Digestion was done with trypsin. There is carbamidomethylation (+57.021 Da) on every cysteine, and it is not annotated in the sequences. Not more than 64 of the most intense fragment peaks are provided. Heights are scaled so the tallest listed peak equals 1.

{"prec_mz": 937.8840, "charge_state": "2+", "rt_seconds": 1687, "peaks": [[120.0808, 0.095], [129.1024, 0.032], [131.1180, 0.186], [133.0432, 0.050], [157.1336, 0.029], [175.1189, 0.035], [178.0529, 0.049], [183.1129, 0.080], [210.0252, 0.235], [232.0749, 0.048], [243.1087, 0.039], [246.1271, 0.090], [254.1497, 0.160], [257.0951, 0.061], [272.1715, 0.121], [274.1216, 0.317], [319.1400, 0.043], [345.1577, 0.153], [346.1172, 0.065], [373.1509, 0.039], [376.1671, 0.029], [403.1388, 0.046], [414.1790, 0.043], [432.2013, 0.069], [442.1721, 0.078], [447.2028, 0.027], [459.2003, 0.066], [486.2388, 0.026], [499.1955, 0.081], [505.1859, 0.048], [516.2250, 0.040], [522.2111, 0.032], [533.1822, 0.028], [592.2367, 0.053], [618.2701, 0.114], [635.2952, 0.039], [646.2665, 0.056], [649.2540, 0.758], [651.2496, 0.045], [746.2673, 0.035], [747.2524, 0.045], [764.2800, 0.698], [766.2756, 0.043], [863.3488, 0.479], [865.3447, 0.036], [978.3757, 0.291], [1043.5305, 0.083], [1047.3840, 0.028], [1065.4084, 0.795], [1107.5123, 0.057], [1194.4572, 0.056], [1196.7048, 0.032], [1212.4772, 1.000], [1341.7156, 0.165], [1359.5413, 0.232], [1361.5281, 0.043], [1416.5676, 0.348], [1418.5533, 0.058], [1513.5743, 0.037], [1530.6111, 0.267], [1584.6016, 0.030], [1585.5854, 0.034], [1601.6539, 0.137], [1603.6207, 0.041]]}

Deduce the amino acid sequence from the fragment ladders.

The precursor ion at m/z 937.8840 carries charge 2+, so its neutral mass is 1873.753 Da.

y fragments, read from the C-terminus, starting with one water and one proton (19.018):
y1 175.1189: +156.1011 = R
y2 272.1715: +97.0526 = P
y3 432.2013: +160.0298 = C(+57.02)
y4 592.2367: +160.0354 = C(+57.02)
y5 649.2540: +57.0173 = G
y6 764.2800: +115.0260 = tentatively D
y7 863.3488: +99.0688 = V
y8 978.3757: +115.0269 = D
y9 1065.4084: +87.0327 = S
y10 1212.4772: +147.0688 = F
y11 1359.5413: +147.0641 = F
y12 1416.5676: +57.0263 = G
y13 1530.6111: +114.0435 = N
y14 1601.6539: +71.0428 = A
Gap between the last y ion and the whole peptide (MH+): 273.11 = a gap consistent with C(+57.02) + L/I, or S + W

Reading the b ions from the N-terminus, with a proton (1.007) as the start:
b2 274.1216: +273.1143 = a gap consistent with C(+57.02) + L/I, or S + W
b3 345.1577: +71.0361 = A
b4 459.2003: +114.0426 = N
b5 516.2250: +57.0247 = G

These steps get as far as <273.1143>ANGFFSDV<115.0260>GCCPR, leaving the gaps open.

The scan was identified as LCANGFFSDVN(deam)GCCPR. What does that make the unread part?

- LC(cam): calculated 273.115, observed 273.1143
- N(deam): calculated 115.027, observed 115.0260
Its calculated mass is 1873.755 Da, and the precursor gives 1873.753.

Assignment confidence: very high
Fragment ions:
mz,ion
175.1189,y1
272.1715,y2
432.2013,y3
592.2367,y4
649.2540,y5
764.2800,y6
863.3488,y7
978.3757,y8
1065.4084,y9
1212.4772,y10
1359.5413,y11
1416.5676,y12
1530.6111,y13
1601.6539,y14
274.1216,b2
345.1577,b3
459.2003,b4
516.2250,b5
747.2524,y6-NH3
1194.4572,y10-H2O
1513.5743,y13-NH3
442.1721,b4-NH3
499.1955,b5-NH3
646.2665,b6-NH3
1585.5854,b14-H2O
246.1271,a2
232.0749,int(CA)
243.1087,int(ANG)
319.1400,int(NGF)
346.1172,int(CAN)
403.1388,int(CANG)
120.0808,F immonium
133.0432,C(cam) immonium